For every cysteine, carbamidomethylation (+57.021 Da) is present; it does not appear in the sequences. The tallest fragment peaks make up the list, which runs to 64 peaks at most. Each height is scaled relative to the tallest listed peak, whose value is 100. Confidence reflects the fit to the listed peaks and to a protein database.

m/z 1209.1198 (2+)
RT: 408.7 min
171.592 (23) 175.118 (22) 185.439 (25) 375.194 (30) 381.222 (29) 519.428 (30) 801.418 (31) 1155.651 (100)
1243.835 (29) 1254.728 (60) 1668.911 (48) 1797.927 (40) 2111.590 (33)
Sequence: GFTASGVEGEEVVQLLQNALAER
Match probability: 90%
PTMs: none | Precursor mass error: +0.7 ppm | Cleavages seen: 7 of 22 | Observed mass: 2416.225 Da
Ion assignments: 175.118 = y1, 375.194 = y3, 801.418 = y7, 1155.651 = y10, 1254.728 = y11, 1668.911 = y15, 1797.927 = y16

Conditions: The sample analysed here came from Trichoplax sp. H2. Conditions of this sample: material: whole animals. Proteolysis: trypsin. The measurements used Q Exactive as the mass spectrometer and HCD for fragmentation.